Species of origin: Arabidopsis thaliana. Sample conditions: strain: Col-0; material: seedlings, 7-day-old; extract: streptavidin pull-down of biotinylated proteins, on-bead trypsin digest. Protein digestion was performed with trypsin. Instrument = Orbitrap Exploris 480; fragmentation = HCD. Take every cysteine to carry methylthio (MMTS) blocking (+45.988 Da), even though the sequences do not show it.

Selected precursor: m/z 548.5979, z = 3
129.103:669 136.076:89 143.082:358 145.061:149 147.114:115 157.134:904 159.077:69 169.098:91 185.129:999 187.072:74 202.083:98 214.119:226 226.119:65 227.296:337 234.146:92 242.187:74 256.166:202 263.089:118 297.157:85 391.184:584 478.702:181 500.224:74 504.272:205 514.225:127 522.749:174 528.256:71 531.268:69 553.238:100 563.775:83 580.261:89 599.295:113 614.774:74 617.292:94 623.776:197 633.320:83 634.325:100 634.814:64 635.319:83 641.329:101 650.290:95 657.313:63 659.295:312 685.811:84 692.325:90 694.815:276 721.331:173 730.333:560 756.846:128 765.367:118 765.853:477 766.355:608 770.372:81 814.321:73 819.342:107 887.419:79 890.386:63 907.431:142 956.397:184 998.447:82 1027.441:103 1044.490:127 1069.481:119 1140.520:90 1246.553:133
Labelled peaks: 263.089 is y2 +DE | 391.184 is y3 +K | 504.272 is y4 +I | 641.329 is y5 +H | 770.372 is y6 +E | 907.431 is y7 +H | 1044.490 is y8 +H | 522.749 is y8++ | 580.261 is y9++ +D | 1246.553 is y10 +S | 623.776 is y10++ | 659.295 is y11++ +A | 694.815 is y12++ +A | 730.333 is y13++ +A | 765.853 is y14++ +A | 185.129 is b2 +IA | 256.166 is b3 +A | 1140.520 is b11 | 614.774 is y10-H2O++ | 650.290 is y11-H2O++ | 685.811 is y12-H2O++ | 721.331 is y13-H2O++ | 756.846 is y14-H2O++ | 157.134 is a2 | 143.082 is internal AA | 159.077 is internal AS | 214.119 is internal AAA | 242.187 is internal IK | 766.355 is y14++ M+1
Peptide candidates:
#1 IAAAASDHHEHIKDE (99%)
Elemental formula: C69H106N22O25; Bond coverage: 13 of 14; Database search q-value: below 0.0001; Species: Arabidopsis thaliana; Residues whose order the peaks leave open: D14-E15